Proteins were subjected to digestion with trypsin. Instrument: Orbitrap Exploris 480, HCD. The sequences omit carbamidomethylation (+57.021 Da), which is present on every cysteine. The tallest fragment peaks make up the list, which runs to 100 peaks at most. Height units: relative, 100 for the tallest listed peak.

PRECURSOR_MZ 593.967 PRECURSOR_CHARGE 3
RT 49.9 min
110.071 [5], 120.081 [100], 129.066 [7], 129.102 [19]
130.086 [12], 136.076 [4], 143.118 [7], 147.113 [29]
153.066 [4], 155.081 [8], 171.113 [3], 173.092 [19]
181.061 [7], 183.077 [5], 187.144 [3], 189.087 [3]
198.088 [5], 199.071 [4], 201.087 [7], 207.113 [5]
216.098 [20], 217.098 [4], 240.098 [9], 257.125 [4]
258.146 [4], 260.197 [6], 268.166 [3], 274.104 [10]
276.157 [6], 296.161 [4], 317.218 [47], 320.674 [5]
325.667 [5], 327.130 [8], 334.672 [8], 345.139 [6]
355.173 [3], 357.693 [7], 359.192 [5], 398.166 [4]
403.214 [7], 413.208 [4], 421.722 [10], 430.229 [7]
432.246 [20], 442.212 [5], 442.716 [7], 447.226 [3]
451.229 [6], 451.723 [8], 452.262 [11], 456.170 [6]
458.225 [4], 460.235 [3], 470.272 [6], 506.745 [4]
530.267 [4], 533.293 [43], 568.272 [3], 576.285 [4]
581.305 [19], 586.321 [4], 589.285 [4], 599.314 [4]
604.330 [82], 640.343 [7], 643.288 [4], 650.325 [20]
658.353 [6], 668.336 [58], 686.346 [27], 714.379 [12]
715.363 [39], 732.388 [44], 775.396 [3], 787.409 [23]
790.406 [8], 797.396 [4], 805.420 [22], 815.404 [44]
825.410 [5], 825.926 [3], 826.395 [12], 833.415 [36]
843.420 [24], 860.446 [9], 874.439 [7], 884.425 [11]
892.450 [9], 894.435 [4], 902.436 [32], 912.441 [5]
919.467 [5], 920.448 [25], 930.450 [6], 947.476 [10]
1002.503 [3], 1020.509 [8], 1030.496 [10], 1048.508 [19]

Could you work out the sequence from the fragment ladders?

In neutral form, the 3+ precursor at m/z 593.967 has a mass of 1778.879 Da.

For the y series, read from the C-terminus and start from water plus a proton (19.018):
y1 147.113: +128.095 = K
y2 260.197: +113.084 = L/I
y3 317.218: +57.021 = G
y4 432.246: +115.028 = D
y5 533.293: +101.047 = T
y6 604.330: +71.037 = A
y7 732.388: +128.058 = Q
y8 860.446: +128.058 = Q
y9 947.476: +87.030 = S
How far from the last y ion to MH+? 832.41 = a gap of unknown composition

Beginning at a proton (1.007), read the b ions from the N-terminus:
b2 201.087: +200.080 = a gap that could be A + E
b4 470.272: +269.185 = a gap that could be L/I + R
b5 599.314: +129.042 = E
b6 686.346: +87.032 = S
b7 833.415: +147.069 = F
b8 920.448: +87.033 = S
b9 1048.508: +128.060 = Q

From these steps alone: {200.080}{269.185}ESFSQQATDGLK. L is written for L/I.

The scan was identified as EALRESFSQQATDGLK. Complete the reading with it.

200.080 = EA (calculated 200.080)
269.185 = LR (calculated 269.185)
Whole peptide: calculated 1778.880 Da, measured 1778.879.

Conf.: firm
Annotated peaks: 147.113 -> y1, 260.197 -> y2, 317.218 -> y3, 432.246 -> y4, 533.293 -> y5, 604.330 -> y6, 732.388 -> y7, 860.446 -> y8, 947.476 -> y9, 790.406 -> y14++, 825.926 -> y15++, 201.087 -> b2, 470.272 -> b4, 599.314 -> b5, 686.346 -> b6, 833.415 -> b7, 920.448 -> b8, 1048.508 -> b9, 129.102 -> y1-H2O, 130.086 -> y1-NH3, 258.146 -> y5-H2O++, 586.321 -> y6-H2O, 714.379 -> y7-H2O, 715.363 -> y7-NH3, 357.693 -> y7-H2O++, 843.420 -> y8-NH3, 421.722 -> y8-H2O++, 930.450 -> y9-NH3, 183.077 -> b2-H2O, 296.161 -> b3-H2O, 452.262 -> b4-H2O, 581.305 -> b5-H2O, 668.336 -> b6-H2O, 334.672 -> b6-H2O++, 815.404 -> b7-H2O, 902.436 -> b8-H2O, 451.723 -> b8-H2O++, 1030.496 -> b9-H2O, 173.092 -> a2, 658.353 -> a6, 805.420 -> a7, 892.450 -> a8, 1020.509 -> a9, 143.118 -> int GL-CO, 171.113 -> int GL, 198.088 -> int SQ-H2O, 216.098 -> int SQ, 257.125 -> int QQ, 274.104 -> int TDG, 345.139 -> int ATDG, 120.081 -> Imm-F